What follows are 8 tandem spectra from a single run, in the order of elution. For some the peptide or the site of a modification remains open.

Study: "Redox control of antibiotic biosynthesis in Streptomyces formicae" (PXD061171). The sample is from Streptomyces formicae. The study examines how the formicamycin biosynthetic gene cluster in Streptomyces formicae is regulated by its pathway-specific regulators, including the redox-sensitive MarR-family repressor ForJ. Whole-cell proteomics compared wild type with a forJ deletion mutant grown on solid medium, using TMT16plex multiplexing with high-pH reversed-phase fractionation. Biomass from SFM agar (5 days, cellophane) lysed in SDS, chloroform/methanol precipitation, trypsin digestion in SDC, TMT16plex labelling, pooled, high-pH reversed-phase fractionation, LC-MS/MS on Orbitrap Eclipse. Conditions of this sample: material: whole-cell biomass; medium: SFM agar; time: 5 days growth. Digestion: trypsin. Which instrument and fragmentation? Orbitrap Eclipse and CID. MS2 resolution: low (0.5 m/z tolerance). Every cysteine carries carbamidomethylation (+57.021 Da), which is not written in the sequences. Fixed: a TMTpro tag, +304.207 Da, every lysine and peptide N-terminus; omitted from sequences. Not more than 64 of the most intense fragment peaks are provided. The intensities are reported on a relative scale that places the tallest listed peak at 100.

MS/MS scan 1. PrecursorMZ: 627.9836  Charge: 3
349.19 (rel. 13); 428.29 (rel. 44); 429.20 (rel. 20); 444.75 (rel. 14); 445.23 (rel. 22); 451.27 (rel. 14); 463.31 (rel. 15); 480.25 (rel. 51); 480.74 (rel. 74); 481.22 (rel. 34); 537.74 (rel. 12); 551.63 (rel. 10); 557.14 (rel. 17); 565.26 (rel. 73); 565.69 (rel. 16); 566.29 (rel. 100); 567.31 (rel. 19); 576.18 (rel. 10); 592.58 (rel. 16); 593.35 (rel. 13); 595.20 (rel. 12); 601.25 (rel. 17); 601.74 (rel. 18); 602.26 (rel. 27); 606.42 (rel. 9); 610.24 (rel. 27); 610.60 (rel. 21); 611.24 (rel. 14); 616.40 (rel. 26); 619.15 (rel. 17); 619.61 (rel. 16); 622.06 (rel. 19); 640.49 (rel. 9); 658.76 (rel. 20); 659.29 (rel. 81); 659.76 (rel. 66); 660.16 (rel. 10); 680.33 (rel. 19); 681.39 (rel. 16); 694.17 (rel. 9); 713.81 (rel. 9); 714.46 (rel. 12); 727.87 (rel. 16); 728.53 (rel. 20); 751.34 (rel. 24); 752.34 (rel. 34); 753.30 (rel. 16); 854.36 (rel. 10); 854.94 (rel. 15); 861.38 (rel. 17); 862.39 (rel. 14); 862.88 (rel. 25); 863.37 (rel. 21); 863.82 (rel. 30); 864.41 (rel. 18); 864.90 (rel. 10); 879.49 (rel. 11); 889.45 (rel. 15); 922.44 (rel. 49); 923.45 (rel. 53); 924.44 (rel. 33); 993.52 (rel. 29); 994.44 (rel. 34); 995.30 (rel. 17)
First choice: CGATLDAHADHPGVR picked at isotope +1, 0.99
Share of listed intensity explained: 30%; Neutral mass: 1880.929 Da (M+1 peak)
Ions assigned: b10++ at 659.29; y9++ at 480.74; y5 at 565.26; b6 at 922.44; y4 at 428.29; b7 at 993.52; y7 at 751.34; y6 at 680.33; b9++ at 601.74; b8++ at 565.69; y8++ at 444.75; y10++ at 537.74; b14++ at 854.36

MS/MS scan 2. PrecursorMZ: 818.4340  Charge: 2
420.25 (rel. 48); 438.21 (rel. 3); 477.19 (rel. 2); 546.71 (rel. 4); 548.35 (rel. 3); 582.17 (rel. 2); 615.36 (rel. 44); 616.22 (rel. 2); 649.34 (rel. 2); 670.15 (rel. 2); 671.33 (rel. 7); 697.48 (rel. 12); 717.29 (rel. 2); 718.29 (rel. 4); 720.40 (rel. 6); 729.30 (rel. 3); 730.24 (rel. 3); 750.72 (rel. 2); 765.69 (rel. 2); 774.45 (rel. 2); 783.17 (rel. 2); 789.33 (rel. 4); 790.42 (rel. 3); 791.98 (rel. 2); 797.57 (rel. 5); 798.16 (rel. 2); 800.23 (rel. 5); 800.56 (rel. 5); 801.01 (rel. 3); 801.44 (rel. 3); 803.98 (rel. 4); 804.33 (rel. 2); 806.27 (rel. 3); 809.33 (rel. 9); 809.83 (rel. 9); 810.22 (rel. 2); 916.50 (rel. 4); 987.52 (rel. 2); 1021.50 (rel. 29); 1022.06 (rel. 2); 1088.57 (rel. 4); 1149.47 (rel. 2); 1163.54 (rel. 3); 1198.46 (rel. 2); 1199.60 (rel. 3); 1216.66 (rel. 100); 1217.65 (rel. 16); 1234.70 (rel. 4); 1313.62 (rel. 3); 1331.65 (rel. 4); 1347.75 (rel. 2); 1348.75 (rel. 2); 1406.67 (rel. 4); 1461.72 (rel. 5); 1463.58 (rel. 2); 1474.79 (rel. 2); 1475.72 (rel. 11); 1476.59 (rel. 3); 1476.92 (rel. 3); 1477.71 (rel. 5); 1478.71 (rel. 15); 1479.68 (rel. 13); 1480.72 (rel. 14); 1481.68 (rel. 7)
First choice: N(+0.98)GATASVDAAALNR, 0.99
Share of listed intensity explained: 60%; Neutral mass: 1634.853 Da
Ions assigned: y13 at 1216.66; b1 at 420.25; y6 at 615.36; b8 at 1021.50; y13 M+1 at 1217.65; prec-H2O++ at 809.33; b5 at 720.40; b13 at 1461.72; y9 at 916.50; y11 at 1088.57; b11 at 1234.70; b6-H2O at 789.33; b10 at 1163.54; y13-NH3 at 1199.60; b3 at 548.35; y10 at 987.52; y6 M+1 at 616.22; b12 at 1347.75; b12 M+1 at 1348.75; b4 at 649.34

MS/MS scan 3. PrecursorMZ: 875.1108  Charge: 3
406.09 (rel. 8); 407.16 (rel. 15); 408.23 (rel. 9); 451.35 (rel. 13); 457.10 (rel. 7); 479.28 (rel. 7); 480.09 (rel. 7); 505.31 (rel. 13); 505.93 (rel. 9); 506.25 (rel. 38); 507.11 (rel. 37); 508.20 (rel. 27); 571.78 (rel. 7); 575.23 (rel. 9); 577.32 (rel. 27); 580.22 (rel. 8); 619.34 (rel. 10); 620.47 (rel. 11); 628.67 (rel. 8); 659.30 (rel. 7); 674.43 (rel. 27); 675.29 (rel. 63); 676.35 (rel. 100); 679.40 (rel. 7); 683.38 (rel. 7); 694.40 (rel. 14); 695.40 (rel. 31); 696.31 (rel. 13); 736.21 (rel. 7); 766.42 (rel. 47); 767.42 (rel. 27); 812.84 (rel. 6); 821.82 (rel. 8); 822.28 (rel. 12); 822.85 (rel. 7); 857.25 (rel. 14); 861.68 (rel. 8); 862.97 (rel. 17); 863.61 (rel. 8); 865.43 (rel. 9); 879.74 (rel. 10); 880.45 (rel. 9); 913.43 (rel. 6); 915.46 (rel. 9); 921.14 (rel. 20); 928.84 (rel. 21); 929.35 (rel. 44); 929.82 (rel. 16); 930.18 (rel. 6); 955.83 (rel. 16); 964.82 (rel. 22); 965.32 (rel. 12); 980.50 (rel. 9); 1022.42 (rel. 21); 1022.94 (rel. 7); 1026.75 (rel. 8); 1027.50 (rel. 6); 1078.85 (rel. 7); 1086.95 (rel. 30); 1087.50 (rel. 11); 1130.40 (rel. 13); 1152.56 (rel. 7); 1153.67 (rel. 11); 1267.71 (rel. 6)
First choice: HQLTELNDTN(+0.98)GDDVADEK, 0.40 / HQLTELN(+0.98)DTNGDDVADEK, 0.35 / HQLTELNDTNGDDVADEK picked at isotope +1, 0.15
Either deamidation, or the instrument picked a heavier isotope.
Neutral mass: 2622.311 Da
Ions assigned for the leading candidate: y4 at 766.42; b14++ at 929.35; y3 at 695.40; b17++ at 1086.95; y4 M+1 at 767.42; b16++ at 1022.42; y1 at 451.35; y3 M+1 at 696.31; b15++ at 965.32; b12++ at 822.28; y6 at 980.50; y5 at 865.43; b6 at 1026.75; y2 at 580.22; b3 at 683.38; y8 at 1152.56; y16++ at 1027.50; y9 at 1267.71; b5 at 913.43

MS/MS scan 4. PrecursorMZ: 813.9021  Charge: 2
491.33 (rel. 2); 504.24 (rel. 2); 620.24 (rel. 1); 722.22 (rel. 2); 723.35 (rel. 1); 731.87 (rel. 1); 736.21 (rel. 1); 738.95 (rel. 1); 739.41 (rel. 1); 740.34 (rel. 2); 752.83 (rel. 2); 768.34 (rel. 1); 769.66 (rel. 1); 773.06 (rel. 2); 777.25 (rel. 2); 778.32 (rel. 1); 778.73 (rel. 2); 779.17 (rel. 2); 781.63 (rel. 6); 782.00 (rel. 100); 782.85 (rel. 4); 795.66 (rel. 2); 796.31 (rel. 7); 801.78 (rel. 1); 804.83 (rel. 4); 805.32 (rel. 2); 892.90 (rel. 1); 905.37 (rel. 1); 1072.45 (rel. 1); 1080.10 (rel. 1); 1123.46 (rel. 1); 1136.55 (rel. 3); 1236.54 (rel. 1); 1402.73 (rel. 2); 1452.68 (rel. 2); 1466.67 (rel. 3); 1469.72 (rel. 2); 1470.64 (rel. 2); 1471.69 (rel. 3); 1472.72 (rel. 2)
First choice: ADEVQM(+15.99)ELSER, 0.65
Neutral mass: 1625.790 Da
Ions assigned: prec-H2O++ at 804.83; y9 at 1136.55; b2 at 491.33

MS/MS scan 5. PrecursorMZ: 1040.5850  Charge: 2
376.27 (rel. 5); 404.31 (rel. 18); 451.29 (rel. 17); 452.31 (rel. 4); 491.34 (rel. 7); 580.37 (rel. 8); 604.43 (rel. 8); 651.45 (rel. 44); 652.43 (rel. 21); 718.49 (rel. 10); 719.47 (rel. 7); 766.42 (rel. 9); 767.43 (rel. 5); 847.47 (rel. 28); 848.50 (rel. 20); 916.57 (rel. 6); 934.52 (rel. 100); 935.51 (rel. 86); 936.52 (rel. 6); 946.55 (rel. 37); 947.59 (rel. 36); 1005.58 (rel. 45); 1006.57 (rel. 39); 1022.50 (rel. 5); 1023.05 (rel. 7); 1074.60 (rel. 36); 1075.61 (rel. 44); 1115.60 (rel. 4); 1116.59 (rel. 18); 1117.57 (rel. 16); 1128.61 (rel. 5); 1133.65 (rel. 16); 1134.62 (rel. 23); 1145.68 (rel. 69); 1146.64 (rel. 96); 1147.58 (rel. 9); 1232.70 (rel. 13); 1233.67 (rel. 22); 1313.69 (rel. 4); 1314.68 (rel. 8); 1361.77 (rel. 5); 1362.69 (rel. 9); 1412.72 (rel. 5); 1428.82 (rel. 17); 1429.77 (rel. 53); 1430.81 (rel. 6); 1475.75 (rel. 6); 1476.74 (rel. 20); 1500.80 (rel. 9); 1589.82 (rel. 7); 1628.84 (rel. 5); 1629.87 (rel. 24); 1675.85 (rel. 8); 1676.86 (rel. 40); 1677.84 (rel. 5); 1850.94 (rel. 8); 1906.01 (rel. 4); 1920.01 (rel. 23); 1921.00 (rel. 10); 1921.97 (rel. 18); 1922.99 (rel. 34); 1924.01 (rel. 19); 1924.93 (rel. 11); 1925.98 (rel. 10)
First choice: VSLNEVQAPADAEK picked at isotope +1, 0.80 / VSLN(+0.98)EVQAPADAEK, 0.20
Either deamidation, or the instrument picked a heavier isotope.
Neutral mass: 2079.155 Da (M+1 peak)
Ions assigned for the leading candidate: y6 at 934.52; b8 at 1145.68; y7 at 1005.58; y3 at 651.45; b6 at 946.55; b7 at 1074.60; b5 at 847.47; y3 M+1 at 652.43; b1 at 404.31; y8-NH3 at 1116.59; y1 at 451.29; b11 at 1428.82; y8 at 1133.65; y9 at 1232.70; b4 at 718.49; y4 at 766.42; y2 at 580.37; b3 at 604.43; y13 at 1675.85; b2 at 491.34; y11 at 1475.75; y6-H2O at 916.57; b13 at 1628.84; y10 at 1361.77; a1 at 376.27; y4 M+1 at 767.43; b8-NH3 at 1128.61; y1 M+1 at 452.31; y8-H2O at 1115.60; b10 at 1313.69

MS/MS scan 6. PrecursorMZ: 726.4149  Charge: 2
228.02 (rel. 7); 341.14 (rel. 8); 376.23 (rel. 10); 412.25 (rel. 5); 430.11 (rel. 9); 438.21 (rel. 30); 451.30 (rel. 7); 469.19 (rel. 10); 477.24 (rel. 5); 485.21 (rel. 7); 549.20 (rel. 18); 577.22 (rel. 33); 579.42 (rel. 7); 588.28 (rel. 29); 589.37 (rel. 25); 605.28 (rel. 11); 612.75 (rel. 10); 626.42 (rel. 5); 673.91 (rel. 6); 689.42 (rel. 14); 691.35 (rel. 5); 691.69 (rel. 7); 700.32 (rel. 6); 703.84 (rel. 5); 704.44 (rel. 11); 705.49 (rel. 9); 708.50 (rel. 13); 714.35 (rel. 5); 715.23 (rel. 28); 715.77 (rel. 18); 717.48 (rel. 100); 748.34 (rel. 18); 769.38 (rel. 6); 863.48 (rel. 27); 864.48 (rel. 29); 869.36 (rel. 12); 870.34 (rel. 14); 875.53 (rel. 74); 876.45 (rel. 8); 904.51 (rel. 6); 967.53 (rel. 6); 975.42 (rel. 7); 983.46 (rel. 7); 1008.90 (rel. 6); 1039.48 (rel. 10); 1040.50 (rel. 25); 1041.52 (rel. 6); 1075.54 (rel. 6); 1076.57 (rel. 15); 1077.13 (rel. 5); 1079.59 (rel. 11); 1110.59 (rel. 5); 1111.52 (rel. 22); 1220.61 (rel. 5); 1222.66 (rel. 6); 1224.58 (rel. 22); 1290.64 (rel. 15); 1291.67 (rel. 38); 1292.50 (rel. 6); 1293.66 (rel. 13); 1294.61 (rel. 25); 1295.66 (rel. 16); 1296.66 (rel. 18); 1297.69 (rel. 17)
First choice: ATASLDVLSGGR picked at isotope +1, 0.50
Neutral mass: 1450.815 Da (M+1 peak)
Ions assigned: y6 at 588.28; b6 at 863.48; b5 at 748.34; b1 or y4 at 376.23; b2 at 477.24

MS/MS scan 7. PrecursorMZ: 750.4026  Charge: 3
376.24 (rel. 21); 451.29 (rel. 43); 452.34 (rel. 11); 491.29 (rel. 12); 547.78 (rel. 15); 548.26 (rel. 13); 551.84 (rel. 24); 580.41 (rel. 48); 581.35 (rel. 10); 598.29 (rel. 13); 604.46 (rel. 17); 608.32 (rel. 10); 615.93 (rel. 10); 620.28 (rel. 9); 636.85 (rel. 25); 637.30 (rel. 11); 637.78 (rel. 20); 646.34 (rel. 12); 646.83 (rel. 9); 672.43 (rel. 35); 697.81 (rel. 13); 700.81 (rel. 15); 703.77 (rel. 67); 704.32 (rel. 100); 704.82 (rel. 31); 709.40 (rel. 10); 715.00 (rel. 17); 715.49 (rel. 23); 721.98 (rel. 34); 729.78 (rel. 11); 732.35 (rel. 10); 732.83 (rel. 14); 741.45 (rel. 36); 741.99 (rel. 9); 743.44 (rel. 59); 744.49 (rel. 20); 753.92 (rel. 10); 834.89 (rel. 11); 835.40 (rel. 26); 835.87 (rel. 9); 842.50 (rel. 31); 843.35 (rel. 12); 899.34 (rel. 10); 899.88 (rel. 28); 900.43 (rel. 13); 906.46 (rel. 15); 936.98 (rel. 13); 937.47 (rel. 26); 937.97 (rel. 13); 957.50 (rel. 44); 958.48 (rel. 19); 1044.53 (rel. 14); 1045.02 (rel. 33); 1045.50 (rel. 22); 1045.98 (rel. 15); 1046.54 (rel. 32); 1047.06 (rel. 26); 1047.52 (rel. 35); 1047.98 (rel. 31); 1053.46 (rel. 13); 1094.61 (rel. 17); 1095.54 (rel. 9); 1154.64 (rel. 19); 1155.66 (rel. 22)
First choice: APFTGAGFTHDVYEK picked at isotope +1, 0.99
Share of listed intensity explained: 42%; Neutral mass: 2248.186 Da (M+1 peak)
Ions assigned: b11++ at 704.32; y3 at 743.44; y2 at 580.41; y5 at 957.50; y1 at 451.29; y4 at 842.50; y14++ at 937.47; b13++ at 835.40; b1 at 376.24; y3 M+1 at 744.49; y5 M+1 at 958.48; b9 at 1154.64; y6 at 1094.61; y6++ at 547.78; b7 at 906.46; y7++ at 598.29; b10++ at 646.34; y4 M+1 at 843.35; y1 M+1 at 452.34; b10-H2O++ at 637.30; y2 M+1 at 581.35; y6 M+1 at 1095.54; b3 at 620.28

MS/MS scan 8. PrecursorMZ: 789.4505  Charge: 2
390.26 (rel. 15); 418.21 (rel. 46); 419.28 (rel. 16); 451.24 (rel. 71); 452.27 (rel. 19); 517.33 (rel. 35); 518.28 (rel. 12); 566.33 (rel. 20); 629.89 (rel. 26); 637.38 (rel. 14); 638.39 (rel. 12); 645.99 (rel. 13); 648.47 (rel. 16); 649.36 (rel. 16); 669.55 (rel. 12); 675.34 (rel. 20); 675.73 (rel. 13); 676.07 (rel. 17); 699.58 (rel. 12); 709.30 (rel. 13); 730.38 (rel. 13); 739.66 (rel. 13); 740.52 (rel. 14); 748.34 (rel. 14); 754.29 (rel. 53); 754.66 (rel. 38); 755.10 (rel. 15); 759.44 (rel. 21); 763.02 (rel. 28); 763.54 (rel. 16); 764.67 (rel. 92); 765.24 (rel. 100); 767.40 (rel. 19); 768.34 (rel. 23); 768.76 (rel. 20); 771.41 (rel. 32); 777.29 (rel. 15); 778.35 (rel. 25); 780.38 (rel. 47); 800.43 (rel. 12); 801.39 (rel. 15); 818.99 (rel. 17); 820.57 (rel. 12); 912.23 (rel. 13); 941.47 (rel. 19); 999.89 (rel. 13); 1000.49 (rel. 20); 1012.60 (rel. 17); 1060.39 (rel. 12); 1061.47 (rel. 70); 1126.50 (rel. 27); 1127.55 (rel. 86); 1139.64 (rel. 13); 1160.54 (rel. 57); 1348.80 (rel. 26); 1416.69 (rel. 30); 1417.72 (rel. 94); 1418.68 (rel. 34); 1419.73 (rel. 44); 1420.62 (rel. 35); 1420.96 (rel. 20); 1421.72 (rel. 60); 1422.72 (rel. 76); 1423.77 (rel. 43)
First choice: LVMEYADK picked at isotope +1, 0.90
Share of listed intensity explained: 19%; Neutral mass: 1576.886 Da (M+1 peak)
Ions assigned: y1 at 451.24; b1 at 418.21; b2 at 517.33; b7 at 1126.50; b4-H2O at 759.44; y2 at 566.33; y1 M+1 at 452.27; b3 at 648.47; b1 M+1 at 419.28; a1 at 390.26; b4 at 777.29; y3 at 637.38; b2 M+1 at 518.28; y6 at 1060.39; y4 at 800.43